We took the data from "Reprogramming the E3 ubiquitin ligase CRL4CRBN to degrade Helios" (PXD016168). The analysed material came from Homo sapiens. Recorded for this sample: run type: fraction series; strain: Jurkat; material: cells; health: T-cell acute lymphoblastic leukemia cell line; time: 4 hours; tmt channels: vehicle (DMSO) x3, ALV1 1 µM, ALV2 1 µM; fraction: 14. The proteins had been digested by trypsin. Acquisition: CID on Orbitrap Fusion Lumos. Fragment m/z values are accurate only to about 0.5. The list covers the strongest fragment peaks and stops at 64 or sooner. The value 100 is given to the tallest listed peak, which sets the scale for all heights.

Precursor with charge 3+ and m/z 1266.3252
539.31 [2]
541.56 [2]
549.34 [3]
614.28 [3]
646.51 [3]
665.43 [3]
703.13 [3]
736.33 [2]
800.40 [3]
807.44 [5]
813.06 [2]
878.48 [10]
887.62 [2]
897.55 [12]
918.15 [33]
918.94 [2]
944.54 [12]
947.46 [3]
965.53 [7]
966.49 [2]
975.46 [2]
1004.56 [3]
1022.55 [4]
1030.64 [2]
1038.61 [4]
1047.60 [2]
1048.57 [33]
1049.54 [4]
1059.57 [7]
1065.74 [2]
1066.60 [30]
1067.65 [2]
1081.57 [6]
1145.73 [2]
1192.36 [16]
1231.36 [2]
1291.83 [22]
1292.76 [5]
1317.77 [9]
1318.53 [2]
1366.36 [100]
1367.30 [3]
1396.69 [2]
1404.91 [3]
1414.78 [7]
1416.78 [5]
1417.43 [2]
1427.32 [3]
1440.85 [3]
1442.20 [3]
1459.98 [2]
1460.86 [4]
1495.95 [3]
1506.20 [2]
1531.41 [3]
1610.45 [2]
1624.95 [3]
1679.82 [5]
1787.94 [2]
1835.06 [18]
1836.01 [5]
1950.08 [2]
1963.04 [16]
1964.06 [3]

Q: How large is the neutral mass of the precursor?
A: (m/z − 1.00728) × 3 = 3795.954 Da.

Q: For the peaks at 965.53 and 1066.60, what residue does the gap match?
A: With a residue mass of 101.05, threonine (T) matches the gap of 101.07.

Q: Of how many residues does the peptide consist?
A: Residue count: 34.

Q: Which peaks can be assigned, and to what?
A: 646.51: y9(2+), 665.43: b5, 703.13: y10(2+), 736.33: b6, 807.44: b7, 813.06: y12(2+), 878.48: b8, 887.62: y5, 918.15: y14(2+), 944.54: y6, 947.46: b9-18, 965.53: b9, 966.49: b9 M+1, 1038.61: a10, 1048.57: b10-18, 1049.54: b10-18 M+1, 1059.57: y17(2+), 1066.60: b10, 1067.65: b10 M+1, 1081.57: y7, 1192.36: y20(2+), 1291.83: y9, 1292.76: y9 M+1, 1317.77: y23(2+), 1366.36: y24(2+), 1404.91: y10, 1414.78: b14, 1416.78: y25(2+), 1427.32: b28(2+), 1495.95: y27(2+), 1531.41: y28(2+), 1624.95: y12, 1679.82: b17, 1835.06: y14, 1836.01: y14 M+1, 1950.08: y15, 1963.04: b20, 1964.06: b20 M+1

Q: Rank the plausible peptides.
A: [TMT6plex]-SSSSSAAASTPPPGPPAPADPLGYLPLHGGYQYK[TMT6plex] [confident]

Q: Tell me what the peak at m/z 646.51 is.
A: Peak at m/z 646.51, assigned y9(2+): the last 9 residues (PLHGGYQYK), charge 2+.

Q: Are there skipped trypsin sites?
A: The peptide contains none.

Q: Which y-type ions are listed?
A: y5, y6, y7, y9, y10, y12, y14, y15, y17, y20, y23, y24, y25, y27 and y28.

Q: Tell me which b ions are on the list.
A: b5, b6, b7, b8, b9, b10, b14, b17, b20 and b28.